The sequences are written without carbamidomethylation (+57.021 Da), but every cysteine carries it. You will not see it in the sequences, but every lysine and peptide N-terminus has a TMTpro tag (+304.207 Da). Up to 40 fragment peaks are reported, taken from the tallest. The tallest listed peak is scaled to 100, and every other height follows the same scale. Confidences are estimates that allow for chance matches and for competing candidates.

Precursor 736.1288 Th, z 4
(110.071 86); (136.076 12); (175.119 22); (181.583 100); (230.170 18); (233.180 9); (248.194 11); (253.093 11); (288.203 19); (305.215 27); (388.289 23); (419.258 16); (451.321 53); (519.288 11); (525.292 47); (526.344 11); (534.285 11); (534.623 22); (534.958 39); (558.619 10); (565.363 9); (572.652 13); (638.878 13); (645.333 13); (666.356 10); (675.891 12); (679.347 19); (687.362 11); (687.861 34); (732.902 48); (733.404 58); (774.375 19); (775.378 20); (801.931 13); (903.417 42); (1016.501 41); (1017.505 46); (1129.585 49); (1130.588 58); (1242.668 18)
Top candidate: NLSKNS(ph)DDHLLIEENNELR
Assignment confidence: 0.75
Also possible: NLS(ph)KNSDDHLLIEENNELR, probability 0.20
Protein match: Trophozoite exported protein 1 (TEX1, Q6LFN2) | Protein's organism: Plasmodium falciparum | Measured neutral mass: 2940.486 Da
Peak assignments, assuming the first: 110.071 = imm(H), 175.119 = y1, 288.203 = y2, 305.215 = intact tag, 419.258 = b1, 526.344 = b4 2+, 645.333 = y5, 732.902 = b8-H3PO4 2+, 733.404 = b8-H3PO4 2+ iso1, 774.375 = y6, 903.417 = y7, 1016.501 = y8, 1017.505 = y8 iso1, 1129.585 = y9, 1130.588 = y9 iso1, 1242.668 = y10

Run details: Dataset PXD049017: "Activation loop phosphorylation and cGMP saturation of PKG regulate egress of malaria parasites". Species of origin: Plasmodium falciparum 3D7. Recorded for this sample: strain: 3D7; material: schizonts; treatment: compound 2 for 2 h then washout for 15 min; extract: phosphopeptides (SMOAC TiO2 and Fe-NTA), high pH reversed-phase fraction; tmt mix: PKG-GFP control, pkg T695A and pkg T695E lines (rapamycin treated), 3 biological x 2 technical replicates; fraction: 4. The digest was prepared with trypsin. Instrument used: Orbitrap Eclipse. Fragmentation used: HCD.